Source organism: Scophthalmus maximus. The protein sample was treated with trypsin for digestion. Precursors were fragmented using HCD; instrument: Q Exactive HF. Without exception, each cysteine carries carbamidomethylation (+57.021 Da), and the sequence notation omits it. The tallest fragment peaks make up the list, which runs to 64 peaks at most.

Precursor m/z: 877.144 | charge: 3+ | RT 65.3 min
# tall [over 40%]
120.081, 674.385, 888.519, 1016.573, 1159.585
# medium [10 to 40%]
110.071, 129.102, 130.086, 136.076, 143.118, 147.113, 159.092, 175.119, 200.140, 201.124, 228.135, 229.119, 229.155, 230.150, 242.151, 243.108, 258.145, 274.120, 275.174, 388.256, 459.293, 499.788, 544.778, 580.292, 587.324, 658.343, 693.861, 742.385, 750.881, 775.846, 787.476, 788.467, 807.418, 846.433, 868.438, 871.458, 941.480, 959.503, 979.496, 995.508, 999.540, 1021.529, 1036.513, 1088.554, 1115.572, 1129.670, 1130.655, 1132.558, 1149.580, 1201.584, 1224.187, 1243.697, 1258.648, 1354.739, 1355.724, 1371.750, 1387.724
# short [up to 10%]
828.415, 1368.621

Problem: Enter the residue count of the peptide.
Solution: 24 amino acid residues.

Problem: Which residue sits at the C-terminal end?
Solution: K, lysine.

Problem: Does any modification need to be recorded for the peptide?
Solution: Modifications to report: none.

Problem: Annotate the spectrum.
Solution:
mz,ion
147.113,y1 +K
275.174,y2 +Q
388.256,y3 +L
459.293,y4 +A
674.385,y6 +SQ
787.476,y7 +I
888.519,y8 +T
1016.573,y9 +Q
1129.670,y10 +I
1243.697,y11 +N
1371.750,y12 +Q
230.150,b2 +TK
658.343,b6
846.433,b8 +ST
959.503,b9 +L
1088.554,b10 +E
544.778,b10++
1159.585,b11 +A
580.292,b11++
1258.648,b12 +V
693.861,b13++ +Q
750.881,b14++ +N
807.418,b15++ +I
871.458,b16++ +Q
129.102,y1-H2O
130.086,y1-NH3
258.145,y2-NH3
999.540,y9-NH3
499.788,y9-H2O++
1354.739,y12-NH3
828.415,b8-H2O
941.480,b9-H2O
200.140,VQ-CO internal
201.124,IS internal
228.135,VQ internal
229.119,EV internal
242.151,IQ internal
243.108,QN internal

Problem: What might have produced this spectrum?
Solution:
* TKEEVASTLEAVQNIQTISQALQK (99%)

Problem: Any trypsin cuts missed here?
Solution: 1; cleavage was missed after K2.

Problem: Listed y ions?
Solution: y1, y2, y3, y4, y6, y7, y8, y9, y10, y11 and y12.